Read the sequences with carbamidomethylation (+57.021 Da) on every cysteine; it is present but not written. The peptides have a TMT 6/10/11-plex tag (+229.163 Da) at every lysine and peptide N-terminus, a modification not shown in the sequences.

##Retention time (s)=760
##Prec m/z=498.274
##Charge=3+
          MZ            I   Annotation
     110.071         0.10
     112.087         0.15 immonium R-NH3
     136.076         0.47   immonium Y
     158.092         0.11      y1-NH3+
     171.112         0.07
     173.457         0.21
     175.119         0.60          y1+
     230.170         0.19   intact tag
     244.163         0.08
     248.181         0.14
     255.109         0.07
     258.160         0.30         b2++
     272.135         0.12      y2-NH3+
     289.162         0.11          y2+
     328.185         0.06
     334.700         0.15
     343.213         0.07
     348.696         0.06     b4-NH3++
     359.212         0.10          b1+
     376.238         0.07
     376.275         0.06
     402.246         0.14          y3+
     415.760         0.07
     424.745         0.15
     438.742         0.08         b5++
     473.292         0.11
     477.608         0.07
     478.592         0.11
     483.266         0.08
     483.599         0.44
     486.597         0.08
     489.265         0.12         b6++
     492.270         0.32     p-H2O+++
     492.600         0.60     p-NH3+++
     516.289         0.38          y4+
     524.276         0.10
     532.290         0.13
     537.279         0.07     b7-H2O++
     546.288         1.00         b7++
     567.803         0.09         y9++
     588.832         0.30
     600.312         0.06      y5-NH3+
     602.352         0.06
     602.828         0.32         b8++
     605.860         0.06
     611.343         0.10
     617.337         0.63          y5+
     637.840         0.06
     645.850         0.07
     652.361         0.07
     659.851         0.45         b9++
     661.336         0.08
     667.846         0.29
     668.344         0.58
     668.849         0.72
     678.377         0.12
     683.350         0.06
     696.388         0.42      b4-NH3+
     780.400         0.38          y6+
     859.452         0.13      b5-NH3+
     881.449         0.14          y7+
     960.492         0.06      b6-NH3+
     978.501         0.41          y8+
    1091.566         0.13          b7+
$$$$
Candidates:
  ERPTYTNLNR | 0.99
Mods: only the fixed ones; Calculated mass: 1491.7997 Da; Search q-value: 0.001; Precursor neutral mass: 1491.800 Da

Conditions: Species sampled: Homo sapiens. The sample: material: sperm from semen; clinical group: normal. Digestion: trypsin. Spectra were recorded on Orbitrap Fusion using HCD fragmentation.